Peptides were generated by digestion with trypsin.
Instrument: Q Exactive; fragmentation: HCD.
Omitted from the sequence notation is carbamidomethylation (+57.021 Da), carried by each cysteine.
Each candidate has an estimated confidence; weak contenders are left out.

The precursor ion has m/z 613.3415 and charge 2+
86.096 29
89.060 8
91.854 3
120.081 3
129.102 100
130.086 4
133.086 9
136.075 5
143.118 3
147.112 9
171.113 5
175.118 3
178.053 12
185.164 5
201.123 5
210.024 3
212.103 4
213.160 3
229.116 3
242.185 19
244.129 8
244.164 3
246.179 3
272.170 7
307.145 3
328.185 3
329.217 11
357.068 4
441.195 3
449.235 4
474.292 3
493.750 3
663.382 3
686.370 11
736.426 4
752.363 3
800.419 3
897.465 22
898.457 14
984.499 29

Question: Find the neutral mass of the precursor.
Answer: It is 1224.668 Da, since (m/z − 1.00728) × 2 gives that value.

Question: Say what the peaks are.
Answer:
- y1 +K, 147.112
- y2 +V, 246.179
- y4 +EV, 474.292
- y6 +PD, 686.370
- y7 +N, 800.419
- y8 +P, 897.465
- y8++, 449.235
- y9 +S, 984.499
- b2 +IK, 242.185
- b3 +S, 329.217
- y1-H2O, 129.102
- y1-NH3, 130.086
- internal EVV, 328.185
- internal PDEV, 441.195
- imm. L/I, 86.096

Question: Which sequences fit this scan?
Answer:
1. IKSPNPDEVVK, 99%